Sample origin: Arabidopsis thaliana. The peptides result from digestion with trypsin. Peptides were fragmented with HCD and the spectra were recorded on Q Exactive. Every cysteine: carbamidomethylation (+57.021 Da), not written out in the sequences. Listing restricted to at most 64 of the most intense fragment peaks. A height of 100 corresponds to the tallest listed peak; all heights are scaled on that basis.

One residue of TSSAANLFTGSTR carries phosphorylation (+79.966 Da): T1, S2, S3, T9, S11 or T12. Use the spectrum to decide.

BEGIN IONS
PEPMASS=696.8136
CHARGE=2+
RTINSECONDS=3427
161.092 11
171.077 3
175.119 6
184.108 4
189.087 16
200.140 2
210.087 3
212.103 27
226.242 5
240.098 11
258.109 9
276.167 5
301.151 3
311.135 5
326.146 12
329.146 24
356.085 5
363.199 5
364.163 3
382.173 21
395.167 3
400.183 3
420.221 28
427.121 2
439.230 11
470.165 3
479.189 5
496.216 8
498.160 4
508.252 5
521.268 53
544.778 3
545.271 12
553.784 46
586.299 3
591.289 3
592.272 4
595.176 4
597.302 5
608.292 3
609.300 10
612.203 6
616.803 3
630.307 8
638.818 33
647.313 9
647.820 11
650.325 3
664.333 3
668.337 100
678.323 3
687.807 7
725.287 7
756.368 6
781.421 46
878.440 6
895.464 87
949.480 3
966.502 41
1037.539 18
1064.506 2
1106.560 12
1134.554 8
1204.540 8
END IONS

Modification site S3, peptide TSS[Phospho]AANLFTGSTR. It is S3, and not S2, that fits b2 at 189.087 and y11 at 1204.540. Looking at b2 at 189.087 and y11 at 1204.540, the match is with S3, not with T1. A fit to y5 at 521.268, y6 at 668.337 and y8 at 895.464 is obtained with S3 and not with T9.

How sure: 0.99
Peaks accounted for: {"161.092": "a2", "171.077": "b2-18", "175.119": "y1", "189.087": "b2", "258.109": "b3-98", "276.167": "y2", "329.146": "b4-98", "356.085": "b3", "363.199": "y3", "400.183": "b5-98", "420.221": "y4", "427.121": "b4", "439.230": "y8-18(2+)", "470.165": "a5", "498.160": "b5", "521.268": "y5", "553.784": "y11-98(2+)", "595.176": "b6-17", "597.302": "y12-98(2+)", "612.203": "b6", "647.820": "prec-98(2+)", "650.325": "y6-18", "668.337": "y6", "687.807": "prec-18(2+)", "725.287": "b7", "781.421": "y7", "878.440": "y8-17", "895.464": "y8", "949.480": "y9-17", "966.502": "y9", "1037.539": "y10", "1106.560": "y11-98", "1204.540": "y11"}